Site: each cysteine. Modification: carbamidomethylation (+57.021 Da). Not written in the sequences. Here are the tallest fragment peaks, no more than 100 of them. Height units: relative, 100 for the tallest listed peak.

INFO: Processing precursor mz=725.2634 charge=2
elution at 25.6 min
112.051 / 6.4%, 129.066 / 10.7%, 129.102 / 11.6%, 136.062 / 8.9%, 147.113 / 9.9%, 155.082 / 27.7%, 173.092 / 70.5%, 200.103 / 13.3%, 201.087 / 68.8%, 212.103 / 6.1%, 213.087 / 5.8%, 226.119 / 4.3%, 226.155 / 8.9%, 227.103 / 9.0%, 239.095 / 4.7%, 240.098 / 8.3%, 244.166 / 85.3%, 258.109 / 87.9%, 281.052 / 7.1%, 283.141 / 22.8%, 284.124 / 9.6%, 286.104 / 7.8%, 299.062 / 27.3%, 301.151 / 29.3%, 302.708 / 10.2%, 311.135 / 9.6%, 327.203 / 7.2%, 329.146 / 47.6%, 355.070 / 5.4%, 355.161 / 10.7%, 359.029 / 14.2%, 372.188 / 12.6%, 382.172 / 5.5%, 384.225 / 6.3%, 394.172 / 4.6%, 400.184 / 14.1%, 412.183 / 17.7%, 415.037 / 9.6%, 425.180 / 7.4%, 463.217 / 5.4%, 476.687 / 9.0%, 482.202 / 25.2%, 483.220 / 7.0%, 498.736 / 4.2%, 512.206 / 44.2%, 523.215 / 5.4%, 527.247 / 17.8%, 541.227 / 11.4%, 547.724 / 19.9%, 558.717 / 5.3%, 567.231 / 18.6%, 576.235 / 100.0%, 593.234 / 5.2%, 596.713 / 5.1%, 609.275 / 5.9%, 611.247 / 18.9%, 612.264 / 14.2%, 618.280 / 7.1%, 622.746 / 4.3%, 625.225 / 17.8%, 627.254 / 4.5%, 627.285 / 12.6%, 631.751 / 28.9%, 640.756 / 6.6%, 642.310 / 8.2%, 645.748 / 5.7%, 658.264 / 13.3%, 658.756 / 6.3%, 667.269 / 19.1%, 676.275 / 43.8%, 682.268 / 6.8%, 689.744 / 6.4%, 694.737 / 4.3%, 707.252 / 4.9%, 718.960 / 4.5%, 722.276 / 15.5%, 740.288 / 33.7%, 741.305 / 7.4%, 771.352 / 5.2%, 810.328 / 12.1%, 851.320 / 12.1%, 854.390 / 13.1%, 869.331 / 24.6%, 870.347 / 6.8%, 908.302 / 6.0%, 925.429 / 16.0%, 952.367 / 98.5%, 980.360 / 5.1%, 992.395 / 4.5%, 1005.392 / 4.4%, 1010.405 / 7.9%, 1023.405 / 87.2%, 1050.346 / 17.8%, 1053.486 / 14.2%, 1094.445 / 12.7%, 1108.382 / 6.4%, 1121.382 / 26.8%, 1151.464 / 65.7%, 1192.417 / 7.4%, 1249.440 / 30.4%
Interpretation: AEGAAT[Phospho]EEEGT[Phospho]PK
Confidence in the match: secure, 99%
Alternatives: none found
Precursor error: +0.9 ppm; Share of listed intensity explained: 72%; Cleavages seen: 12 of 12; Protein match: Brain acid soluble protein 1 (BASP1, P80723); Neutral mass: 1448.512 Da; Stretches of unproven order: none
Ions assigned: y1 = 147.113, y2 = 244.166, y3 = 425.180, y4 = 482.202, y5 = 611.247, y6 = 740.288, y7 = 869.331, y8 = 1050.346, y9 = 1121.382, y10 = 1192.417, y10++ = 596.713, y11 = 1249.440, y11++ = 625.225, y12++ = 689.744, b2 = 201.087, b3 = 258.109, b4 = 329.146, b5 = 400.184, y1-H2O = 129.102, y2-H2O = 226.155, y3-H3PO4 = 327.203, y4-H3PO4 = 384.225, y5-H2O = 593.234, y6-H3PO4 = 642.310, y6-H2O = 722.276, y7-H3PO4 = 771.352, y7-H2O = 851.320, y8-H3PO4 = 952.367, y8-H3PO4++ = 476.687, y9-H3PO4 = 1023.405, y9-H3PO4++ = 512.206, y10-H3PO4 = 1094.445, y10-H3PO4++ = 547.724, y11-H3PO4 = 1151.464, y11-H3PO4++ = 576.235, y12-H3PO4++ = 640.756, b3-H2O = 240.098, b4-H2O = 311.135, b5-H2O = 382.172, b6-H3PO4 = 483.220, b7-H3PO4 = 612.264, b8-H3PO4 = 741.305, b9-H3PO4 = 870.347, b11-H3PO4 = 1108.382, a2 = 173.092, a4 = 301.151, a5 = 372.188, prec-H3PO4++ = 676.275, int. GA = 129.066, int. GAA = 200.103

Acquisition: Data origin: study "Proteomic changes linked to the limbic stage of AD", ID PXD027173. Sample from Homo sapiens. Sample details: material: brain tissue, hippocampal formation; clinical group: Alzheimer's disease (Braak stage III-IV); extract: Fe(III)-IMAC phosphopeptide enrichment. Enzyme: trypsin. Note that the data were acquired on Q Exactive HF with HCD fragmentation.